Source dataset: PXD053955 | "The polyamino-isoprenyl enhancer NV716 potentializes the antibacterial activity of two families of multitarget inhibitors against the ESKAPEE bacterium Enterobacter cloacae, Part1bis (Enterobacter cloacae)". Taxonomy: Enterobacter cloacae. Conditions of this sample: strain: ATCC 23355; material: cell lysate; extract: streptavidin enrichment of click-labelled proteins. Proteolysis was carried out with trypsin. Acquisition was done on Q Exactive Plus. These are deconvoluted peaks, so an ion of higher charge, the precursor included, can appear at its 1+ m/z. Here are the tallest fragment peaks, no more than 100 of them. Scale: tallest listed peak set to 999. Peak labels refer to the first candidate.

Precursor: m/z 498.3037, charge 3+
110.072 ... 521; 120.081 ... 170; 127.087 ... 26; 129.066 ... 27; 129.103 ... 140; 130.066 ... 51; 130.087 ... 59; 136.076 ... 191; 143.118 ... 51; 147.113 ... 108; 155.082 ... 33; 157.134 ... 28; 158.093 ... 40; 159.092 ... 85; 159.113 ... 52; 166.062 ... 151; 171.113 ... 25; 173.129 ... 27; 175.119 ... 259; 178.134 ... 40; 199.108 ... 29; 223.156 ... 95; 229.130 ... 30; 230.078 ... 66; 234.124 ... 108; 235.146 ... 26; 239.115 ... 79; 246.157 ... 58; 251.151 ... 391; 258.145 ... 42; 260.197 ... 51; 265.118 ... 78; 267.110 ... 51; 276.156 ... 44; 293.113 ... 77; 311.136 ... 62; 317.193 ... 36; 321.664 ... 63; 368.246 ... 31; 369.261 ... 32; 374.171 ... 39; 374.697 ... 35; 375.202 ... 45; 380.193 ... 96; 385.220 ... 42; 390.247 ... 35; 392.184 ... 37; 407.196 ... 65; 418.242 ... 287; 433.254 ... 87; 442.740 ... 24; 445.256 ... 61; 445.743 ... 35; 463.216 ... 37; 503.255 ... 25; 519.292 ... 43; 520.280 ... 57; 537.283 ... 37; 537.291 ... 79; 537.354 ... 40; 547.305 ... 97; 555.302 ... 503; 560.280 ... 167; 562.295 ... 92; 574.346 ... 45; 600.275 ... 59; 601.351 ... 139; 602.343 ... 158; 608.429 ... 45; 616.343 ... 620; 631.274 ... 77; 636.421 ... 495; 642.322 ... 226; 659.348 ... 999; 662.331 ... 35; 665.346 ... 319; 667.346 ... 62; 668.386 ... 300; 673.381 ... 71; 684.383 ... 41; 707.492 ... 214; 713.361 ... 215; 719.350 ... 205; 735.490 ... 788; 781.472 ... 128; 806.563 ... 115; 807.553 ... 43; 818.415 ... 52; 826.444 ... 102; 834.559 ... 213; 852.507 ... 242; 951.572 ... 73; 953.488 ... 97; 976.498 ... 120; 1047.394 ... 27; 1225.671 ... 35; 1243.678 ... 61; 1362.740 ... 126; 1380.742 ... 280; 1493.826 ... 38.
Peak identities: 158.093 = y1-NH3; 175.119 = y1; 321.664 = y5-NH3 2+; 368.246 = b7 2+; 369.261 = b3; 433.254 = y3; 537.354 = b5; 562.295 = y4; 574.346 = b11 2+; 608.429 = a6; 636.421 = b6; 642.322 = y5-NH3; 659.348 = y5; 707.492 = a7; 735.490 = b7; 806.563 = a8; 834.559 = b8
Candidates, best first:
- VLRPAVVVPESK[Carbamyl]R, probable, 90%
Mods: carbamylation on K12
Error: +0.5 ppm
Intensity explained: 30%
Cleavages seen: 9 of 12
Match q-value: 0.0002
Neutral mass: 1491.889 Da
Order not fixed by the main ion series: V1-R3, P4-A5